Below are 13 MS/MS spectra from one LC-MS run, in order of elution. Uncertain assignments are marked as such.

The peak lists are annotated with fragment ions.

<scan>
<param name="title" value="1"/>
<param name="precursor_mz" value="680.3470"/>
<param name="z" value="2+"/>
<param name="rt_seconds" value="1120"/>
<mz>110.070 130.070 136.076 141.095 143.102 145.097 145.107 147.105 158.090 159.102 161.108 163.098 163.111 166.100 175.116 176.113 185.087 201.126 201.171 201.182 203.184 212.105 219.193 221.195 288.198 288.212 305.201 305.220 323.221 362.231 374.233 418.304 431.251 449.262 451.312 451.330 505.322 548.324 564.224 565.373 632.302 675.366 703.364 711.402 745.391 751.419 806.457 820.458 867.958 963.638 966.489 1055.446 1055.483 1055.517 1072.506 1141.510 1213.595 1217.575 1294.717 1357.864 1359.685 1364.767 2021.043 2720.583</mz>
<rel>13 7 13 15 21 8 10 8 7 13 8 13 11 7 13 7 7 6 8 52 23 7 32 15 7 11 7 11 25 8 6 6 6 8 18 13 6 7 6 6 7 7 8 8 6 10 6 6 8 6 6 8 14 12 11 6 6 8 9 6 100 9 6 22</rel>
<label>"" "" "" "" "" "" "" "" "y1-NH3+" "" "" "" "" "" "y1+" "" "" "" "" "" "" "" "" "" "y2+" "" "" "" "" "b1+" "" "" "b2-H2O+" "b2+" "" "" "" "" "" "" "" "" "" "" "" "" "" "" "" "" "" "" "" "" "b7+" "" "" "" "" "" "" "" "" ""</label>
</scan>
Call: (itraq8)-GSEFSMELR (0.90)
PTMs: an iTRAQ 8-plex tag on the N-terminus
Mass error: -0.9 ppm
Intensity explained: 8%
Cleavages seen: 4 of 8
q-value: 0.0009
Source protein: AMP-dependent synthetase/ligase domain-containing protein (Ahy_B10g105149, A0A444X7B0)
Neutral mass: 1358.679 Da

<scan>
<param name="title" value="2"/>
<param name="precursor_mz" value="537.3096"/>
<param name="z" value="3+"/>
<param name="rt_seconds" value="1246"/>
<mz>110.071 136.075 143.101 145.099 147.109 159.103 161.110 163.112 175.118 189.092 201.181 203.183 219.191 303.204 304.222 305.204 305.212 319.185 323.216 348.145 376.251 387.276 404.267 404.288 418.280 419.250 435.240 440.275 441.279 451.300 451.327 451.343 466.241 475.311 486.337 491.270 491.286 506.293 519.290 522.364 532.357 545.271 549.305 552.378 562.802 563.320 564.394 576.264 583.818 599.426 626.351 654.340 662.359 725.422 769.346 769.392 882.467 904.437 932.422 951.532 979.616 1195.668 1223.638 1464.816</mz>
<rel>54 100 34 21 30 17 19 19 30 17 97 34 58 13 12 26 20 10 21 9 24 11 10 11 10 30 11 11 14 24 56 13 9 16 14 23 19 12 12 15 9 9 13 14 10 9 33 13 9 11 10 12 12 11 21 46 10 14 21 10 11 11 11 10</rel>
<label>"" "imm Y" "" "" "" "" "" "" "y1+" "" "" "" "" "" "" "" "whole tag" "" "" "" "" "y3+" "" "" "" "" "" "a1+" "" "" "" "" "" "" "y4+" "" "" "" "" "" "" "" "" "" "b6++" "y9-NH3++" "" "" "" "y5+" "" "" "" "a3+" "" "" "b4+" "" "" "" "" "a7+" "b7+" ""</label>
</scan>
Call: (itraq8)-YREEELVVLR (0.70); alternatively (itraq8)-ADYDYLIK(itraq8) picked at isotope +1 (0.05); alternatively another sequence or form (0.25)
Neutral mass: 1608.907 Da

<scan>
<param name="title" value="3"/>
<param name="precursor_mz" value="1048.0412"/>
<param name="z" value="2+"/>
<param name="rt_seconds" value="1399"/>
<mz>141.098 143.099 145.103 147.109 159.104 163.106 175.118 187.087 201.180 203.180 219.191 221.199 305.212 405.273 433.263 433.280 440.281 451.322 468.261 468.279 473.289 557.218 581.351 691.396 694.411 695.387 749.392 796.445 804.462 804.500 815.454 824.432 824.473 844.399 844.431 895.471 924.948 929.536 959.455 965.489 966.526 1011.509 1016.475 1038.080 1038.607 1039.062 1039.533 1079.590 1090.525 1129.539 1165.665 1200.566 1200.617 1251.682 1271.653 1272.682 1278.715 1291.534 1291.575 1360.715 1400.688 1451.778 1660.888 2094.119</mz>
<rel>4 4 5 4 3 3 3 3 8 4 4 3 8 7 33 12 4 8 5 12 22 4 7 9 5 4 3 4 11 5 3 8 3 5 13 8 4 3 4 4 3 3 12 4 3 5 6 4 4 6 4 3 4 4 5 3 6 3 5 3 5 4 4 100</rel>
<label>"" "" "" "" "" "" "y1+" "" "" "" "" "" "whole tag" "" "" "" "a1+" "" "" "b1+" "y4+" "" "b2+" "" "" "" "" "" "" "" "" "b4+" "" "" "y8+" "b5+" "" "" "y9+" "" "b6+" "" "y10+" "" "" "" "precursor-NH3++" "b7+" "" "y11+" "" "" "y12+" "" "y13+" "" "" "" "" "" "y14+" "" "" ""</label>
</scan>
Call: (itraq8)-YLNEAALGDANADAINR (0.99)
PTMs: an iTRAQ 8-plex tag on the N-terminus
Mass error: +1.4 ppm
Intensity explained: 28%
Cleavages seen: 11 of 16
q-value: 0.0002
Source protein: Ribulose bisphosphate carboxylase/oxygenase activase, chloroplastic (Ahy_A03g011375, A0A445DQJ5)
Neutral mass: 2094.068 Da

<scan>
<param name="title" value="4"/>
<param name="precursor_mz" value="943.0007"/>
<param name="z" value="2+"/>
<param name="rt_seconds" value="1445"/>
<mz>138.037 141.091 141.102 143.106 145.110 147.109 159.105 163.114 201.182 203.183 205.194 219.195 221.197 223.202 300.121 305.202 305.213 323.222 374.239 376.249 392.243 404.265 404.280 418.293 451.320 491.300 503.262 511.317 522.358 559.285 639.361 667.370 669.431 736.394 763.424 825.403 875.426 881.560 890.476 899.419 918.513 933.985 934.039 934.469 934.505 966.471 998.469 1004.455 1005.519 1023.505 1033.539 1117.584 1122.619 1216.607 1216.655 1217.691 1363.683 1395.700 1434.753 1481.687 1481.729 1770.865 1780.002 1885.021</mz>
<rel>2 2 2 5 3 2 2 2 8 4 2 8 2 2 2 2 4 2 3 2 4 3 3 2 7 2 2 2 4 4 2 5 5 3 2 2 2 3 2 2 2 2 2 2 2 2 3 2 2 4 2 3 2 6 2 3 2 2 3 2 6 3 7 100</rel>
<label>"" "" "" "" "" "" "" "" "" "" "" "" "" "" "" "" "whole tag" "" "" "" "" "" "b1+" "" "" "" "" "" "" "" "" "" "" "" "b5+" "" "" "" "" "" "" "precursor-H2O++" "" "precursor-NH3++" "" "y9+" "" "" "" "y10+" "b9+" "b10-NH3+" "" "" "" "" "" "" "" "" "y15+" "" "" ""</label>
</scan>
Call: (itraq8)-VSGTNVGGGTYWGLGR (0.90)
PTMs: an iTRAQ 8-plex tag on the N-terminus
Mass error: +3.8 ppm
Intensity explained: 11%
Cleavages seen: 5 of 15
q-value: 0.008
Neutral mass: 1883.987 Da

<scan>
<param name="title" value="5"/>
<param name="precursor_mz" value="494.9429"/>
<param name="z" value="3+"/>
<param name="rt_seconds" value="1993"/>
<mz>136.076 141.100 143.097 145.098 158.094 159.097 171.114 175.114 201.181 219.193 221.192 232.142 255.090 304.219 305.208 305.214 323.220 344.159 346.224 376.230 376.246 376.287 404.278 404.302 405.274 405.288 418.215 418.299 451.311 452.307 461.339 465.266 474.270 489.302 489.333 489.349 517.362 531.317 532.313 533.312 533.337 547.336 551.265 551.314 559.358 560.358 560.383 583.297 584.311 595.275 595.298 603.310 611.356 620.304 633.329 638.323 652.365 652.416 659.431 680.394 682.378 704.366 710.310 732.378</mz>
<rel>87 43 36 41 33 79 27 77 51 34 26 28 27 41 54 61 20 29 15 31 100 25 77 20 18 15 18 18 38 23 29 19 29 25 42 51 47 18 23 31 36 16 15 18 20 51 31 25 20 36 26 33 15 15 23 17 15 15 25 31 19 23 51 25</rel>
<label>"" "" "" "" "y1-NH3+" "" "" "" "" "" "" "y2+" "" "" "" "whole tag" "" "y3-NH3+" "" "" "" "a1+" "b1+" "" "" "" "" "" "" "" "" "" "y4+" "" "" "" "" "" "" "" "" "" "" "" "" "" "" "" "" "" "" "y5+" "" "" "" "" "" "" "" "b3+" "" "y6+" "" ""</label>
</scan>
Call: (itraq8)-VEFVTEIEGR (0.90)
PTMs: an iTRAQ 8-plex tag on the N-terminus
Mass error: +2.4 ppm
Intensity explained: 18%
Cleavages seen: 6 of 9
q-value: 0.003
Source protein: Ferredoxin thioredoxin reductase alpha chain domain-containing protein (Ahy_B05g074410, A0A444YYT2)
Neutral mass: 1481.807 Da

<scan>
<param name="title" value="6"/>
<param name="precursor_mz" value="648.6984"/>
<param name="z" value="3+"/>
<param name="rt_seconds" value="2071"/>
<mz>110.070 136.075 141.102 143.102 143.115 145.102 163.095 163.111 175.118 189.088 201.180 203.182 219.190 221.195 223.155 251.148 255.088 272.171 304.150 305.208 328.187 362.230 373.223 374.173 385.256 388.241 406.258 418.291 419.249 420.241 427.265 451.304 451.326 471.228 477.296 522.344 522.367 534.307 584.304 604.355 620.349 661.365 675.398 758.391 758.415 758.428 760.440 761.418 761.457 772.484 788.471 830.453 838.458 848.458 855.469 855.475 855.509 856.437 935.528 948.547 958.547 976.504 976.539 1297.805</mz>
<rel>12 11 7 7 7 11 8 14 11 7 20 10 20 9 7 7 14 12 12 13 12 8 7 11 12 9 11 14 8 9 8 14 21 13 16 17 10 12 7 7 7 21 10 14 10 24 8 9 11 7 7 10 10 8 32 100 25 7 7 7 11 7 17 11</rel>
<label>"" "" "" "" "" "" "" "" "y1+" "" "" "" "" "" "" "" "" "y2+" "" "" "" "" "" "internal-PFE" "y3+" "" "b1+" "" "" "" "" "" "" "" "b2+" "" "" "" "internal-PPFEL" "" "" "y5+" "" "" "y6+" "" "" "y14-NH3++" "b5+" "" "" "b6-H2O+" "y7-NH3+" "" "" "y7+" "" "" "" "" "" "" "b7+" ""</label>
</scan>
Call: (itraq8)-TAGNLSQLPPFELPR (0.99)
PTMs: an iTRAQ 8-plex tag on the N-terminus
Mass error: -2.5 ppm
Intensity explained: 33%
Cleavages seen: 10 of 14
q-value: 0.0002
Neutral mass: 1943.073 Da

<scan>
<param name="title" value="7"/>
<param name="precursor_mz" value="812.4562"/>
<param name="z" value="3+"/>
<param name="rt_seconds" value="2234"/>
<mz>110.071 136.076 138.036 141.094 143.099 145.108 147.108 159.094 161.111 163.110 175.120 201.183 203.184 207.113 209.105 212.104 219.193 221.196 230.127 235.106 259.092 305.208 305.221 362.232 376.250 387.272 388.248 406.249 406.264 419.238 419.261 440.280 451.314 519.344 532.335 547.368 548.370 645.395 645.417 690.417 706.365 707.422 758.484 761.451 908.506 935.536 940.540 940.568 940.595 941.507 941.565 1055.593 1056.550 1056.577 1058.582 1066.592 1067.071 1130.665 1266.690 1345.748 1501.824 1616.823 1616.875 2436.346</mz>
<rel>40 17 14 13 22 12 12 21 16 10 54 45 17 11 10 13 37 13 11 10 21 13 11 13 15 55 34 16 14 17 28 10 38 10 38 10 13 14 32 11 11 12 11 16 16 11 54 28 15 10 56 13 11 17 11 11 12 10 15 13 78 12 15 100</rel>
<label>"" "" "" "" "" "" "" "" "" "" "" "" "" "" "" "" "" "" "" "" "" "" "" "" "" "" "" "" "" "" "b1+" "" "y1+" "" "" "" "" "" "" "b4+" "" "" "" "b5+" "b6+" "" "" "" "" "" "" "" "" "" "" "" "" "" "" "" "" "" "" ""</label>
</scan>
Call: (itraq8)-NALSAFQQTFVVSDATK(itraq8) (0.60); alternatively another sequence or form (0.40)
Neutral mass: 2434.347 Da

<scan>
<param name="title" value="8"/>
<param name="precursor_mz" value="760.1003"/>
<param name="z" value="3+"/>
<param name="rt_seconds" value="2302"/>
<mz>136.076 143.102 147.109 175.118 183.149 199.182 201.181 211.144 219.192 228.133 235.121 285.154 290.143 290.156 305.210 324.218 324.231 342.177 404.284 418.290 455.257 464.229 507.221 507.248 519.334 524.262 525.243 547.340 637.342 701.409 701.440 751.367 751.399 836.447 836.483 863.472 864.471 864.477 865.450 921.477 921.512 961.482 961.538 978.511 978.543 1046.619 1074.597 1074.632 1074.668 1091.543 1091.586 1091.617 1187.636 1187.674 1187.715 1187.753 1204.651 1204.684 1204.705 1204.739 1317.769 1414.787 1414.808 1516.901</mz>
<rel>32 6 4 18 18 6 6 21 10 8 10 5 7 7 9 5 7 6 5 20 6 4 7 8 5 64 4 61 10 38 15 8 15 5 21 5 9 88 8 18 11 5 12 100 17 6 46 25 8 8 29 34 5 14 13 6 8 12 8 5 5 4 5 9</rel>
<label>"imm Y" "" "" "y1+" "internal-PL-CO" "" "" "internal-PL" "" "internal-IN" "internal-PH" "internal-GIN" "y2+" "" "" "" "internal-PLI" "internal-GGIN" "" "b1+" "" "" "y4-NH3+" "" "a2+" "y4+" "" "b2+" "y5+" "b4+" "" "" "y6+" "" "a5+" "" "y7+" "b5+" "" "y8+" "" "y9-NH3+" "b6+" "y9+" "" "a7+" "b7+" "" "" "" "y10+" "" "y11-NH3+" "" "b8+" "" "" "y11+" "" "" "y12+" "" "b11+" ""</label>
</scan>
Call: (itraq8)-LEPGYPLIIGGINIPHDR (0.99)
PTMs: an iTRAQ 8-plex tag on the N-terminus
Mass error: +0.1 ppm
Intensity explained: 72%
Cleavages seen: 15 of 17
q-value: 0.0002
Neutral mass: 2277.279 Da

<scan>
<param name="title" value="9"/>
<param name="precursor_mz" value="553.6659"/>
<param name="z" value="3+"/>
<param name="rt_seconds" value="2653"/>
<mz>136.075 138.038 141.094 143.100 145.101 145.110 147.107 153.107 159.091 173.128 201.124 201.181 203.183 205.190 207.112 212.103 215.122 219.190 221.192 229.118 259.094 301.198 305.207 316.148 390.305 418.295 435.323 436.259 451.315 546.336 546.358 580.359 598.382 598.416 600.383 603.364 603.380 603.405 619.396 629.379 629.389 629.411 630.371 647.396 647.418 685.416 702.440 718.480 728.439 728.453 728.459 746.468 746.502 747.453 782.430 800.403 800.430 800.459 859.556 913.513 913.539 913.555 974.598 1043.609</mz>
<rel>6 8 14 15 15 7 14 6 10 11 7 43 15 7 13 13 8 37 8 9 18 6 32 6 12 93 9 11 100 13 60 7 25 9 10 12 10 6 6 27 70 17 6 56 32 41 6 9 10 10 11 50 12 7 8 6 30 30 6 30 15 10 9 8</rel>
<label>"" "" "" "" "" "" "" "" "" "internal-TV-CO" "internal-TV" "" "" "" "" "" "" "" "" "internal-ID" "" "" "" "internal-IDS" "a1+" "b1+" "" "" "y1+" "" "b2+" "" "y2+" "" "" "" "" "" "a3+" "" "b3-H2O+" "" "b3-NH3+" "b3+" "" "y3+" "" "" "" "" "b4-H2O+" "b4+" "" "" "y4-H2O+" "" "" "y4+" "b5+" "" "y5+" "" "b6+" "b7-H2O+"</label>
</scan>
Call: (itraq8)-LQTVIDSFK(itraq8) (0.99)
PTMs: an iTRAQ 8-plex tag on the N-terminus and an iTRAQ 8-plex tag on K9
Mass error: -6.4 ppm
Intensity explained: 52%
Cleavages seen: 8 of 8
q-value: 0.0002
Source protein: PsbP C-terminal domain-containing protein (Ahy_A04g017221, A0A445DAB3)
Neutral mass: 1657.976 Da

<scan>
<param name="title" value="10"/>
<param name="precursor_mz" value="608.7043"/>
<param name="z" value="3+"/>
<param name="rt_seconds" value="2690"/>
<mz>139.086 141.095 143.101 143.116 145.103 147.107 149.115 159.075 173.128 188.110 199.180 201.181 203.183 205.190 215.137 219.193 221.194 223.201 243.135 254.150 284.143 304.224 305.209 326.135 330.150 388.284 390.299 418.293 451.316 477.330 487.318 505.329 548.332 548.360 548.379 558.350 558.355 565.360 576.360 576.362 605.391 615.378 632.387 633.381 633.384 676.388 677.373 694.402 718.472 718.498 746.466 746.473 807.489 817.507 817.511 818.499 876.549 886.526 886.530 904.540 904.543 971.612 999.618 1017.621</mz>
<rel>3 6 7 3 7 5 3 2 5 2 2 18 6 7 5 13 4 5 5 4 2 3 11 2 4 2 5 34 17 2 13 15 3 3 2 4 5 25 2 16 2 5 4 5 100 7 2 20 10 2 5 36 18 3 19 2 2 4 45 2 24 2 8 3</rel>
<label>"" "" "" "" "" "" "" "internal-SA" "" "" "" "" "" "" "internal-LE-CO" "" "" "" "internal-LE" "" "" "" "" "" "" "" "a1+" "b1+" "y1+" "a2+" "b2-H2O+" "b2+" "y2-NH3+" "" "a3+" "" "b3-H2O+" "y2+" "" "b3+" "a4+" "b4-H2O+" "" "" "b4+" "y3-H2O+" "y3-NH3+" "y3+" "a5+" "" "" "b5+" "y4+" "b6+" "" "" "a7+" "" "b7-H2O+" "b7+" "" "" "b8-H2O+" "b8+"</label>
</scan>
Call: (itraq8)-LSAGIASILENK(itraq8) (0.99)
PTMs: an iTRAQ 8-plex tag on the N-terminus and an iTRAQ 8-plex tag on K12
Mass error: -3.7 ppm
Intensity explained: 67%
Cleavages seen: 11 of 11
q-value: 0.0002
Neutral mass: 1823.091 Da

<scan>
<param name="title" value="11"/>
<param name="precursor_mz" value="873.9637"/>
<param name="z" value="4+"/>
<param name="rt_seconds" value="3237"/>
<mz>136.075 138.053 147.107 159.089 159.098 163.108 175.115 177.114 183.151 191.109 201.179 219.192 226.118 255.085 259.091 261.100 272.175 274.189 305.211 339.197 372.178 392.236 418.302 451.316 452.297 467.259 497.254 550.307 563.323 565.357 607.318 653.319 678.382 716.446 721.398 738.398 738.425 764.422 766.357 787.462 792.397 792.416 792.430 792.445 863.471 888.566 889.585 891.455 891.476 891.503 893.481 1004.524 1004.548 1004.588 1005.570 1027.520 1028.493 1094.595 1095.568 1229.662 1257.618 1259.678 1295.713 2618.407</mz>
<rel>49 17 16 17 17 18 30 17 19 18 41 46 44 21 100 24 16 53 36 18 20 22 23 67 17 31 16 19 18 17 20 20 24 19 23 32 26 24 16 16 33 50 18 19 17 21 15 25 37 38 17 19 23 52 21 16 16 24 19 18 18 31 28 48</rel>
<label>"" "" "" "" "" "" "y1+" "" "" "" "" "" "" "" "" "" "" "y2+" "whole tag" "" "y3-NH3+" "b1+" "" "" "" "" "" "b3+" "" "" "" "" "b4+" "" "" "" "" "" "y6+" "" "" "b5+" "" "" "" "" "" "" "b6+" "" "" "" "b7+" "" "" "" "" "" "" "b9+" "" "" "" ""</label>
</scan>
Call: (itraq8)-SASQNVIPQLQSALPLVGQTEFNTFEDVR (0.90)
PTMs: an iTRAQ 8-plex tag on the N-terminus
Mass error: +1.5 ppm
Intensity explained: 20%
Cleavages seen: 10 of 28
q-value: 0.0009
Source protein: Lipoxygenase (Ahy_B09g095845, A0A444XH89)
Neutral mass: 3491.826 Da

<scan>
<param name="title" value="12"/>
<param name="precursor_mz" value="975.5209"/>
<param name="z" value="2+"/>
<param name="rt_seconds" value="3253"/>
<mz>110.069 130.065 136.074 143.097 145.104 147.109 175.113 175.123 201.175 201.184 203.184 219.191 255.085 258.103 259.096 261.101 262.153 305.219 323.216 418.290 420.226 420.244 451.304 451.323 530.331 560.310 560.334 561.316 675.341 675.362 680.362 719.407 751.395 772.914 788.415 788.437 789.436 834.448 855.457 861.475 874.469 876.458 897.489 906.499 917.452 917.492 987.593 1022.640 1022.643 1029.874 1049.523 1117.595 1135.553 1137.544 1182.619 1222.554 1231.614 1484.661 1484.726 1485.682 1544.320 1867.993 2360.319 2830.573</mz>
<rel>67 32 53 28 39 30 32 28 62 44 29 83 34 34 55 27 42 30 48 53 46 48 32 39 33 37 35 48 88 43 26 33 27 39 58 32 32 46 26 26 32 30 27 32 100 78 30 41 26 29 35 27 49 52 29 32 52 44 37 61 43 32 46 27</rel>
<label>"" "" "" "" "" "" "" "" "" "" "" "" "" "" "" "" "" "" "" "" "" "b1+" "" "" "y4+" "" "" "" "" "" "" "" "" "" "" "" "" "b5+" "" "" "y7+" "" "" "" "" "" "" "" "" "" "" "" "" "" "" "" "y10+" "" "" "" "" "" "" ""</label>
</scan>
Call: (itraq8)-DSLVDELSQELELR (0.90)
PTMs: an iTRAQ 8-plex tag on the N-terminus
Mass error: +0.6 ppm
Intensity explained: 8%
Cleavages seen: 5 of 13
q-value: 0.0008
Neutral mass: 1949.027 Da

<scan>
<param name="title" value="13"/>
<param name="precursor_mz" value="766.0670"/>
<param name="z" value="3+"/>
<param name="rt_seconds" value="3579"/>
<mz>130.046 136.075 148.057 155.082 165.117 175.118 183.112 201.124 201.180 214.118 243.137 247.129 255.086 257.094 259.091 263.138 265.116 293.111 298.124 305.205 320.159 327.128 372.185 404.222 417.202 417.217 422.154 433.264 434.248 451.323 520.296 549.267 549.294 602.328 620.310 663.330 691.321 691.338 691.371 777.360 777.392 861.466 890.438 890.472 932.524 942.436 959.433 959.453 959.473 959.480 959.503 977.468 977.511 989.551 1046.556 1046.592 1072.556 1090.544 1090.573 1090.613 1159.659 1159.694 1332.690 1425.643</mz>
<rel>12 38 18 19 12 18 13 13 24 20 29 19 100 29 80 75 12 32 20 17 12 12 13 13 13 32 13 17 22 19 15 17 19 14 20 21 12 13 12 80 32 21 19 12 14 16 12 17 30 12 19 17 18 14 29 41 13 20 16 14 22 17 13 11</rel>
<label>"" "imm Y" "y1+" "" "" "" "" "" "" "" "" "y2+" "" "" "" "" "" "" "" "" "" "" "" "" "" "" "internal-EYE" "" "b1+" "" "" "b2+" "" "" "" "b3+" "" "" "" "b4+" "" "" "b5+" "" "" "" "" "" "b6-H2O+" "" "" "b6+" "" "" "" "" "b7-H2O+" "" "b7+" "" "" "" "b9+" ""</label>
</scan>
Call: (itraq8)-EDNNLSLIEYELVNVVE (0.99)
PTMs: an iTRAQ 8-plex tag on the N-terminus
Mass error: +0.1 ppm
Intensity explained: 23%
Cleavages seen: 10 of 16
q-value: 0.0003
Source protein: Single-stranded DNA binding protein Ssb-like OB fold domain-containing protein (Ahy_A03g011090, A0A445DPJ7)
Neutral mass: 2295.179 Da

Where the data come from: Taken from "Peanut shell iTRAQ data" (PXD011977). organism=Arachis hypogaea. Conditions of this sample: run type: fraction series; material: shell; extract: high-pH reversed-phase peptide fraction; itraq channels: mixed treatment conditions. Proteins were proteolysed with trypsin. Data acquired on TripleTOF 5600.